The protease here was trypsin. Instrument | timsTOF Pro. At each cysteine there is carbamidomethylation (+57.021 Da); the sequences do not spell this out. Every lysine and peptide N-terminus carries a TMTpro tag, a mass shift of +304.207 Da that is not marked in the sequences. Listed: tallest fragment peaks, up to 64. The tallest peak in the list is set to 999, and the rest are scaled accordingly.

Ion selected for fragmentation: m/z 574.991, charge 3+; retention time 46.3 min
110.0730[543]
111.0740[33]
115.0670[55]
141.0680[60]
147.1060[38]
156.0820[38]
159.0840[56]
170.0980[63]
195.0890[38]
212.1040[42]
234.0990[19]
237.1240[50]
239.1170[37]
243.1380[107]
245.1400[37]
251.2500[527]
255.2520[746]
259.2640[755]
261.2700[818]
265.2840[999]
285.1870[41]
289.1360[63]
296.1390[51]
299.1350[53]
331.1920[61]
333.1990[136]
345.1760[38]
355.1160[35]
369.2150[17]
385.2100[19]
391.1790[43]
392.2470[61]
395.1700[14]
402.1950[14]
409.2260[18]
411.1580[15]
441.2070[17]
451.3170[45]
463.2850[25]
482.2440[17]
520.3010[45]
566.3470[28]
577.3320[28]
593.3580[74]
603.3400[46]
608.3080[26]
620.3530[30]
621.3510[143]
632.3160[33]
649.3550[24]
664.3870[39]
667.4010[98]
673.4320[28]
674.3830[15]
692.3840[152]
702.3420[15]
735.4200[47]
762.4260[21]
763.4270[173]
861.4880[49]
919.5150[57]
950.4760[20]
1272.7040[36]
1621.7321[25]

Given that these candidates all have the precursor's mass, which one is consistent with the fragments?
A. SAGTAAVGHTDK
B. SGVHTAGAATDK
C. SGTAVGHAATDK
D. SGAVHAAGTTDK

Answer: A

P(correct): 99%
Annotation:
451.3170,y1
566.3470,y2
667.4010,y3
861.4880,y5
392.2470,b1
463.2850,b2
520.3010,b3
621.3510,b4
692.3840,b5
763.4270,b6
919.5150,b8
603.3400,b4-H2O
674.3830,b5-H2O
593.3580,a4
110.0730,immonium H